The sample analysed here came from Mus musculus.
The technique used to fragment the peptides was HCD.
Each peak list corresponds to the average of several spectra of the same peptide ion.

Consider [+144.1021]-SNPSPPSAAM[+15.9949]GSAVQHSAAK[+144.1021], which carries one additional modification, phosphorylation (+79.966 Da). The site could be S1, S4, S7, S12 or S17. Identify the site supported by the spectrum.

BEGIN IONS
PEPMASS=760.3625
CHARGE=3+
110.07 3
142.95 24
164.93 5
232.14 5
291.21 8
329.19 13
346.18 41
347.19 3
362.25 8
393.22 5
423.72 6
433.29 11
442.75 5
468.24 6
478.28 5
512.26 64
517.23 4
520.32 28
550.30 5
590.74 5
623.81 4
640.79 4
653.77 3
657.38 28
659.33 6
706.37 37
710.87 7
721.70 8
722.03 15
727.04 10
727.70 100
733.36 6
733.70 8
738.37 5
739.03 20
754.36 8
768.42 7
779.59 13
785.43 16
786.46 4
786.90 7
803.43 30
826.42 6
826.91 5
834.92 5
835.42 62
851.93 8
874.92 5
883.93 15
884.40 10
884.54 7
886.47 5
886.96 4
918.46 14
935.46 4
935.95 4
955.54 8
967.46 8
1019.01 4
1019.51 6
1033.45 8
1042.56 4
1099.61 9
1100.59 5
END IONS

S4 bears the modification, and the peptide is [+144.1021]-SNPS[+79.9663]PPSAAM[+15.9949]GSAVQHSAAK[+144.1021]. On the basis of b1 at 232.14, b2 at 346.18 and y18(2+) at 967.46, the site that fits is S4, not S1. The ion evidence from y14(2+) at 738.37, y15(2+) at 786.90 and y16(2+) at 835.42 matches a modified S4 and not a modification on S7. The fragment evidence, y16(2+) at 835.42, b9 at 1033.45 and y10 at 1099.61, agrees with S4 but not with S12.

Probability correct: 99%
Ions assigned:
m/z 727.70: precursor-H3PO4(3+)
m/z 512.26: b4-H3PO4
m/z 835.42: y16(2+)
m/z 346.18: b2
m/z 706.37: b6-H3PO4
m/z 803.43: y16-CH4SO(2+)
m/z 520.32: y4
m/z 657.38: y5
m/z 739.03: precursor-CH4SO(3+)
m/z 785.43: y6
m/z 918.46: y18-H3PO4(2+)
m/z 329.19: y5(2+)
m/z 433.29: y3
m/z 1099.61: y10
m/z 955.54: y8
m/z 1033.45: b9
m/z 967.46: y18(2+)
m/z 362.25: y2
m/z 291.21: y1
m/z 754.36: precursor-H2O(3+)
m/z 768.42: y6-NH3
m/z 786.90: y15(2+)
m/z 826.42: y16-H2O(2+)
m/z 659.33: y12(2+)
m/z 393.22: y6(2+)
m/z 478.28: y8(2+)
m/z 826.91: y16-NH3(2+)
m/z 442.75: y7(2+)
m/z 738.37: y14(2+)
m/z 232.14: b1
m/z 550.30: y10(2+)
m/z 935.46: b9-H3PO4
m/z 1042.56: y9
m/z 623.81: y11(2+)
m/z 110.07: imm(H)
m/z 347.19: b2 iso1